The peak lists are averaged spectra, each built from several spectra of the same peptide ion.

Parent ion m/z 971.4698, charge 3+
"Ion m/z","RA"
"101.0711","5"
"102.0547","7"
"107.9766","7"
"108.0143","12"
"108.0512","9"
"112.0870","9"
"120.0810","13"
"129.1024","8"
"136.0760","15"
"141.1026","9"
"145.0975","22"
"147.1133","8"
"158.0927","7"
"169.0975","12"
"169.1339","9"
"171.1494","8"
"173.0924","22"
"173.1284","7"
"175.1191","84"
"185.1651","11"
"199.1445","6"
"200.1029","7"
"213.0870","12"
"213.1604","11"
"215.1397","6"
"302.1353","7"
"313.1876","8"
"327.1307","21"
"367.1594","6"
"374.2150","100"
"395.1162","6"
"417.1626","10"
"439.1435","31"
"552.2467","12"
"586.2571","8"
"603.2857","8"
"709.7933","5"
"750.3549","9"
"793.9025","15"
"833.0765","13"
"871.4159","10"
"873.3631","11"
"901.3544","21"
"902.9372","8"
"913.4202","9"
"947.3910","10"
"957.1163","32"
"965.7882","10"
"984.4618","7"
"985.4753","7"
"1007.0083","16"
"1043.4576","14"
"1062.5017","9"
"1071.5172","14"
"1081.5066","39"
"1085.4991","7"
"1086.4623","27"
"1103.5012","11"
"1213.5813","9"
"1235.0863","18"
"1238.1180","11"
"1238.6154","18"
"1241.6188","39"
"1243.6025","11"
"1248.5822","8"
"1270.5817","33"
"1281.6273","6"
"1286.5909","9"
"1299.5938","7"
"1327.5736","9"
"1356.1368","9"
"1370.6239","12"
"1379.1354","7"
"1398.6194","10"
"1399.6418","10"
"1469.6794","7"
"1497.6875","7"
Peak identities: {"175.1191": "y1", "374.2150": "y3", "603.2857": "y5", "913.4202": "y7", "984.4618": "y8", "1081.5066": "y9", "173.0924": "b2", "302.1353": "b3", "417.1626": "b4", "158.0927": "y1-NH3", "586.2571": "y5-NH3", "145.0975": "a2", "965.7882": "parent-NH3(3+)", "101.0711": "Imm-Q", "102.0547": "Imm-E", "112.0870": "Imm-R-NH3", "120.0810": "Imm-F", "136.0760": "Imm-Y", "985.4753": "y8 13C"}
Matches:
1. TAEDYLGEPVTEAVIT(carb)VPAYFNDAQR, probability 90%
Chemical formula: C129H194N32O45
Monoisotopic mass: 2911.3876 Da
Intensity explained: 36%
Cleavages seen: 9 of 25
Protein's organism: Escherichia coli

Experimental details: Sample: Escherichia coli. Acquired with HCD fragmentation.